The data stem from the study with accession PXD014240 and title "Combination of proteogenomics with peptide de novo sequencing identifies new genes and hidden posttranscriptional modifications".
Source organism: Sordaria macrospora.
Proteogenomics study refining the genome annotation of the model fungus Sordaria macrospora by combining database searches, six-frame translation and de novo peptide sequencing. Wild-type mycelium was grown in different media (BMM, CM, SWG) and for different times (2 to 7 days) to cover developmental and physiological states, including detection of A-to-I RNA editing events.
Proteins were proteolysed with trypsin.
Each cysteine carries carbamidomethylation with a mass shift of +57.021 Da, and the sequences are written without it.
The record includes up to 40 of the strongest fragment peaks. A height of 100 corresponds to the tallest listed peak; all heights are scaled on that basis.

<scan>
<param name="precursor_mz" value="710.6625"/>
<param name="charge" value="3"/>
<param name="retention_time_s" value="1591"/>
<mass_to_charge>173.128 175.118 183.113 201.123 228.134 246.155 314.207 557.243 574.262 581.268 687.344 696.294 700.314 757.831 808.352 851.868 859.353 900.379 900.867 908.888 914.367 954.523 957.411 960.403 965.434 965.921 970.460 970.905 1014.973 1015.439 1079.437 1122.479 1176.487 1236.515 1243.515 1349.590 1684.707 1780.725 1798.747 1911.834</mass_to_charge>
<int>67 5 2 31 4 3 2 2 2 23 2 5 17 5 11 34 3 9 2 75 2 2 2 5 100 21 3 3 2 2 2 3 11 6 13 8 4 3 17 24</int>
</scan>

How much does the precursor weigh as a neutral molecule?
That works out to 2128.966 Da: (m/z − 1.00728) × 3.

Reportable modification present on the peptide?
Negative.

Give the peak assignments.
175.118 → y1 +R
581.268 → y4 +YNE
696.294 → y5 +D
859.353 → y6 +Y
960.403 → y7 +T
1243.515 → y10 +PGE
700.314 → y11^2 +R
757.831 → y12^2 +D
808.352 → y13^2 +T
851.868 → y14^2 +S
908.888 → y15^2 +N
965.434 → y16^2 +I
1014.973 → y17^2 +V
201.123 → b2 +TV
314.207 → b3 +I
1684.707 → y14-H2O
1798.747 → y15-H2O
900.379 → y15-NH3^2
1911.834 → y16-H2O
183.113 → b2-H2O
173.128 → a2
228.134 → internal IN

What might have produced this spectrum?
TVINSTDRPGETYDYNER (firm)

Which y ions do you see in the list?
y1, y4, y5, y6, y7, y10, y11, y12, y13, y14, y15, y16 and y17.

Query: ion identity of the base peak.
The peak at m/z 965.434 is y16^2: the last 16 residues (INSTDRPGETYDYNER), charge 2+.

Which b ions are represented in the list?
b2 and b3.